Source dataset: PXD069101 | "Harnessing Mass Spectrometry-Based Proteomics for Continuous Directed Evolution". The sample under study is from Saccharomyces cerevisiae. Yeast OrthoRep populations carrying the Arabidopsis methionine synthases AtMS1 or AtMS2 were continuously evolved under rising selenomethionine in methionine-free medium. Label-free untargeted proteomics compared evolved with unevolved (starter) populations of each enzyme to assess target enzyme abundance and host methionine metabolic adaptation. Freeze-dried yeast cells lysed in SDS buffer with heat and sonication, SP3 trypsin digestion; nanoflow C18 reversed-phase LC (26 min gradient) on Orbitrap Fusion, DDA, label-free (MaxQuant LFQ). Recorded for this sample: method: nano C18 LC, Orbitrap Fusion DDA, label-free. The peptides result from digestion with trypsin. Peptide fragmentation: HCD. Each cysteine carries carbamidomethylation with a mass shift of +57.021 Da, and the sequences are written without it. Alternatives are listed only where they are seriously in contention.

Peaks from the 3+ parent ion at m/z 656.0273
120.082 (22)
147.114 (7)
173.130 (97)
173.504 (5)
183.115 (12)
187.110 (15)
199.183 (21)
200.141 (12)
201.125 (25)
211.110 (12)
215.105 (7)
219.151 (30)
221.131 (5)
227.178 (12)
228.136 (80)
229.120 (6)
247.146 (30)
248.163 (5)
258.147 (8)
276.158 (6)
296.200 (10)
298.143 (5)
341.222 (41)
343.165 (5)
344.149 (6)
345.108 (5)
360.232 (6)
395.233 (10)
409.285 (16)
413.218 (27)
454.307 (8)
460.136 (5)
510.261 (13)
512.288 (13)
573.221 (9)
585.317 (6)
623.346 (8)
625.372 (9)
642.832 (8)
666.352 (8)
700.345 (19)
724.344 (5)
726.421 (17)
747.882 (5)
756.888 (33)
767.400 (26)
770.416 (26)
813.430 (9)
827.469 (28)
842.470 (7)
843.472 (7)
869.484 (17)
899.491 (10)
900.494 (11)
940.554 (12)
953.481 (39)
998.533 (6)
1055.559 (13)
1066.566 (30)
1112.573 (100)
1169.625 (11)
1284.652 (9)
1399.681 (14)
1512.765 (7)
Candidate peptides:
1) LNLILDDGGDLTTLVHEK - confident, 99%
Mods: none | Formula: C86H144N22O30 | Theoretical neutral mass: 1965.0419 Da | Mass error: +9.2 ppm | Share of listed intensity explained: 44% | Protein match: Adenosylhomocysteinase (SAH1, P39954) | Observed mass: 1965.060 Da | Stretches of unproven order: L1-N2, G8-D10
Interpreted peaks: b_2 (228.136) | b_3 (341.222) | y_14^2+ (756.888) | y_7 (827.469) | y_3 (413.218) | internal LD-CO (201.125) | internal LI-CO (199.183) | y_13^2+ (700.345) | y_6 (726.421) | y_13 (1399.681) | y_4 (512.288) | internal LI (227.178) | b_2-NH3 (211.110) | y_8 (940.554) | a_2 (200.141) | y_11 (1169.625) | y_15^2+ (813.430) | y_5 (625.372) | y_12 (1284.652) | y_12^2+ (642.832) | y_2-H2O (258.147) | b_4 (454.307) | y_14 (1512.765) | y_1 (147.114) | y_11^2+ (585.317) | internal LDD (344.149) | y_2 (276.158) | internal LD (229.120) | internal GGDL (343.165) | internal DDGG (345.108) | y_14-H2O^2+ (747.882)